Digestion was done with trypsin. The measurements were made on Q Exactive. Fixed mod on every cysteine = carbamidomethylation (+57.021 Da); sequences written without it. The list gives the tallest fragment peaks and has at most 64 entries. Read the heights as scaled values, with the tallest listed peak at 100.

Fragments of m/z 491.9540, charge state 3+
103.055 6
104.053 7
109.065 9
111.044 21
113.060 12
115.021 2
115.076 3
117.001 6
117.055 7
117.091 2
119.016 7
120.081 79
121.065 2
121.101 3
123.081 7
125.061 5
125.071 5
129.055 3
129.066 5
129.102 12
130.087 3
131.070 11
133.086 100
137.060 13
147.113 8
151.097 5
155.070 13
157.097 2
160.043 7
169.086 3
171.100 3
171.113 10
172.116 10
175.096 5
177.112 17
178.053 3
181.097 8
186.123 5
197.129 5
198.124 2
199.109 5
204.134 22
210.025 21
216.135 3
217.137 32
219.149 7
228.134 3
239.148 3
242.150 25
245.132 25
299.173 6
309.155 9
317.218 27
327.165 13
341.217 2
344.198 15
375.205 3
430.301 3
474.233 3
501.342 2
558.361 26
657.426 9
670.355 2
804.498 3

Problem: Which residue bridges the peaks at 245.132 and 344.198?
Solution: The interval measures 99.066 and matches valine (V), residue mass 99.068.

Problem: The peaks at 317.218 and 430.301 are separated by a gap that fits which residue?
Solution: The gap amounts to 113.083; the matching residue is leucine or isoleucine (L/I) at residue mass 113.084.

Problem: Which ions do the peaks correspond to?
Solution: y1 = 147.11; y2 = 204.13; y3 = 317.22; y4 = 430.30; y5 = 501.34; y6 = 558.36; y7 = 657.43; y8 = 804.50; b2 = 245.13; b3 = 344.20; b6 = 670.36; y1-H2O = 129.10; y1-NH3 = 130.09; y2-H2O = 186.12; a2 = 217.14; internal VGA = 228.13; internal GAI = 242.15; internal PTQ-H2O = 309.16; internal PTQ = 327.17; internal VGAI = 341.22; internal QFV = 375.21; internal PTQF = 474.23; imm. M = 104.05; imm. F = 120.08

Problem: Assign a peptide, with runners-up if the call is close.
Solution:
1) MLVPTQFVGAIIGK (confident)

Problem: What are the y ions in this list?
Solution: y1, y2, y3, y4, y5, y6, y7 and y8.

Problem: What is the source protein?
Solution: Insulin-like growth factor 2 mRNA-binding protein 3-A (igf2bp3-a, O73932), residues 210 to 223; number of other genes with the same peptide: 3.